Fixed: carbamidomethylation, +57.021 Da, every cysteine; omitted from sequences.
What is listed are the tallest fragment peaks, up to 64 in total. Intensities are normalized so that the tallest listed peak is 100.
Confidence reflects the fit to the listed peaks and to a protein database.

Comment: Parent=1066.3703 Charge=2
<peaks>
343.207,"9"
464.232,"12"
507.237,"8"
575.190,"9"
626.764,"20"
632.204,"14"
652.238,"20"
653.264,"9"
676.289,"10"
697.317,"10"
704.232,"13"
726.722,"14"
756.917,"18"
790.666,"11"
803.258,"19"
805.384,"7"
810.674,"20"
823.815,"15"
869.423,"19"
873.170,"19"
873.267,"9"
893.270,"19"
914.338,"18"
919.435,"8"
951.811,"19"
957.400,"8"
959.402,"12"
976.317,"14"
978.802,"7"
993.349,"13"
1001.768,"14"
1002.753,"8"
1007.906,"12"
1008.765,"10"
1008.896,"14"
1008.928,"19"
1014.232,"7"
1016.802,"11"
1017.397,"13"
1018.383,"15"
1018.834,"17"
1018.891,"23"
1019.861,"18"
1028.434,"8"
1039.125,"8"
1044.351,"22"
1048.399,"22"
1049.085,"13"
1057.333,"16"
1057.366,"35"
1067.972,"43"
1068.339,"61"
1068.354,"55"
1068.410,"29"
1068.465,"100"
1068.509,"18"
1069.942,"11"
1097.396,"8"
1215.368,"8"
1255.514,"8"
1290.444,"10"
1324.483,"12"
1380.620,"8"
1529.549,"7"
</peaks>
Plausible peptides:
1) VMEY[+79.9663]EY[+79.9663]EAEMEETYR: fairly high, 90%
Modified residues: phosphorylation on Y4 and phosphorylation on Y6
Chemical formula: C85H124N18O38P2S2
Calculated mass: 2130.7241 Da
Intensity explained: 7%
From protein: YLP motif-containing protein 1 (YLPM1, P49750)
Protein positions: 1896-1910
Taxon: Homo sapiens
Residues whose order the peaks leave open: V1-Y4, E5-E7, E9-M10, E11-R15
Interpreted peaks: 697.317 -> y5, 957.400 -> y7, 1017.397 -> prec-H3PO4²⁺, 1028.434 -> y8, 1057.366 -> prec-H2O²⁺, 1529.549 -> y11

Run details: Material from Homo sapiens was analysed. Experimental condition: strain: HEK293T; material: cell lysate; extract: TiO2 phosphopeptide enrichment. Digestion of the proteins employed trypsin.